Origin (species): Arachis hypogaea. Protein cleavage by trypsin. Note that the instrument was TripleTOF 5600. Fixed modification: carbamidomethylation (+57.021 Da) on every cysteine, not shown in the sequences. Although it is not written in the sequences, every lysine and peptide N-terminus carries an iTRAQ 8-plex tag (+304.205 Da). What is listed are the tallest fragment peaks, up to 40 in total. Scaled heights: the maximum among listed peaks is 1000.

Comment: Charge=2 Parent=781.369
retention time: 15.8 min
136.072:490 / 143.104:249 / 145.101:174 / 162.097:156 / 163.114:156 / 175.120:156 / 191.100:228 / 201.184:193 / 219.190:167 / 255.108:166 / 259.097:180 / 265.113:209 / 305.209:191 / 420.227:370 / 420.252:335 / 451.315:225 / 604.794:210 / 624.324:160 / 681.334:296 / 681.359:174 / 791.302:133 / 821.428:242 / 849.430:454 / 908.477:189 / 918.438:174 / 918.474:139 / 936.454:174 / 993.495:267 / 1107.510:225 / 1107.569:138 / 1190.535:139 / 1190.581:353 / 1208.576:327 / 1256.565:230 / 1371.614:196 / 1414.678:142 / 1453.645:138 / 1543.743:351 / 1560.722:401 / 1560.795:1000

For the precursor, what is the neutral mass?
1560.723 Da, i.e. (m/z − 1.00728) × 2.

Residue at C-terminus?
Alanine, i.e. A.

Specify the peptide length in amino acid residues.
The peptide has 13 residues.

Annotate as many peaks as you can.
191.100: y2+, 624.324: b3+, 681.359: b4+, 849.430: b6+, 936.454: b7+, 993.495: b8+, 1107.510: b9+, 1208.576: b10+, 1371.614: b11+, 918.474: b7-H2O+, 1190.581: b10-H2O+, 136.072: imm. Y, 305.209: whole tag

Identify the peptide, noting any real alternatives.
DFGGPASGNTYTA
ID confidence: 99%

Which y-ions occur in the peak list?
y2.

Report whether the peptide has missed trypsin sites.
There are none.

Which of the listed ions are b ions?
b3, b4, b6, b7, b8, b9, b10 and b11.

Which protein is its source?
MORF/ORRM1/DAG-like MORF domain-containing protein (Ahy_A07g037277, A0A445CIC1), residues 429 to 441.